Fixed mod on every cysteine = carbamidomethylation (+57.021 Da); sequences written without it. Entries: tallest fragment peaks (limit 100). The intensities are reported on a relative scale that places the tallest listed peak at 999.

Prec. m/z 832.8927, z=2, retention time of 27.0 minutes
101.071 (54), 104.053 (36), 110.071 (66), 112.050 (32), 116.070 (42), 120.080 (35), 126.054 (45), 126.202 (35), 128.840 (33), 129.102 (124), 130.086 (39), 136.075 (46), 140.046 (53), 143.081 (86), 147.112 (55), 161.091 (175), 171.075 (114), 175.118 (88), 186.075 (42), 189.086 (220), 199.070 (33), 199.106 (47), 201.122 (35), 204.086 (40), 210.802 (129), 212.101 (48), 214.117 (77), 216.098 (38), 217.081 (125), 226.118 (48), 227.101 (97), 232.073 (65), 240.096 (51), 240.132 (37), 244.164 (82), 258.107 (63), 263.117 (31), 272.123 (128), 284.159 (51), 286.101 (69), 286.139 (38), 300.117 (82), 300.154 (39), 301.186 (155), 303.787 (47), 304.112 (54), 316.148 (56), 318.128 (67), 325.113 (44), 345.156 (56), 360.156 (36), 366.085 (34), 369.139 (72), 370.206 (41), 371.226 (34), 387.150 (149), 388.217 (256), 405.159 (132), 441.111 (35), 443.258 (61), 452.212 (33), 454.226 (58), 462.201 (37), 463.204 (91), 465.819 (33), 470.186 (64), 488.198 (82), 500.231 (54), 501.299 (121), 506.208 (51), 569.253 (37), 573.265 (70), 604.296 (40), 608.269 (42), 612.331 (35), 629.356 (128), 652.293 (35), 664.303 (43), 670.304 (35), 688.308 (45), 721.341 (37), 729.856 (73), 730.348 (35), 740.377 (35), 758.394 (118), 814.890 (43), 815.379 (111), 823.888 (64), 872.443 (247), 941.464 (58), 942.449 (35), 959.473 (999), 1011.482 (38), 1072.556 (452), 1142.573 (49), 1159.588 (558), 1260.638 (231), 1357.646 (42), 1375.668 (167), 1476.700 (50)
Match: TSTDTSLSNEQLSGPK (highly likely)
Mods: none | Elemental formula: C67H113N19O30 | Bonds covered: 14 of 15
Fragment assignments:
m/z 147.11: y_1 +K
m/z 244.16: y_2 +P
m/z 301.19: y_3 +G
m/z 388.22: y_4 +S
m/z 501.30: y_5 +L
m/z 629.36: y_6 +Q
m/z 758.39: y_7 +E
m/z 872.44: y_8 +N
m/z 959.47: y_9 +S
m/z 1072.56: y_10 +L
m/z 1159.59: y_11 +S
m/z 1260.64: y_12 +T
m/z 1375.67: y_13 +D
m/z 1476.70: y_14 +T
m/z 189.09: b_2 +TS
m/z 405.16: b_4 +TD
m/z 506.21: b_5 +T
m/z 129.10: y_1-18
m/z 130.09: y_1-17
m/z 284.16: y_3-17
m/z 370.21: y_4-18
m/z 612.33: y_6-17
m/z 941.46: y_9-18
m/z 942.45: y_9-17
m/z 1142.57: y_11-17
m/z 1357.65: y_13-18
m/z 729.86: y_14-18^2+
m/z 730.35: y_14-17^2+
m/z 171.08: b_2-18
m/z 272.12: b_3-18
m/z 387.15: b_4-18
m/z 488.20: b_5-18
m/z 688.31: b_7-18
m/z 161.09: a_2
m/z 823.89: precursor-18^2+
m/z 199.07: internal TD-18
m/z 201.12: internal SL
m/z 217.08: internal TD
m/z 240.10: internal EQ-18
m/z 258.11: internal EQ
m/z 286.10: internal STD-18
m/z 300.12: internal TDT-18
m/z 304.11: internal STD
m/z 318.13: internal TDT
m/z 101.07: Q immonium

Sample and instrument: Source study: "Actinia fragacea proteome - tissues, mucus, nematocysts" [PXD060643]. The sample was sourced from Actinia fragacea. Cleavage enzyme: trypsin. Precursors were fragmented using HCD; instrument: Q Exactive HF.